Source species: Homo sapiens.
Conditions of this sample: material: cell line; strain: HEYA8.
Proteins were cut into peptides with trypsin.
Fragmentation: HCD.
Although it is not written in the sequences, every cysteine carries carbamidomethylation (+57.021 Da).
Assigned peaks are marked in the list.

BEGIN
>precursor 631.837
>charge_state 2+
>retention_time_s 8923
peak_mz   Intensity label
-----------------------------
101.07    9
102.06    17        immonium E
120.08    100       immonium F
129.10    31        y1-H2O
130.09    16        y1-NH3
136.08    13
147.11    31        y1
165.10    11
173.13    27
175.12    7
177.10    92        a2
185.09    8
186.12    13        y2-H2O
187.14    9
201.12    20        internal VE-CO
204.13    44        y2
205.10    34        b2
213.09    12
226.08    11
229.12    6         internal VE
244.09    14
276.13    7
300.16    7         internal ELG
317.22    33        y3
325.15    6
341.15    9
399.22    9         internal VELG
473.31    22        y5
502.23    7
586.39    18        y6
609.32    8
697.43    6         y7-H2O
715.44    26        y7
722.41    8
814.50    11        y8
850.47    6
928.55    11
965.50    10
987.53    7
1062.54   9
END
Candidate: GFEN(deam)VELGVIGK - 95%
Modified residues: deamidation on N4
Molecular formula: C57H91N13O19
Theoretical neutral mass: 1261.6554 Da
Source protein: Protein FAM177A1 (FAM177A1, Q8N128)
Residues: 38-49
Organism: Homo sapiens
Order taken from the database: G1-F2, E3-N4, G8-V9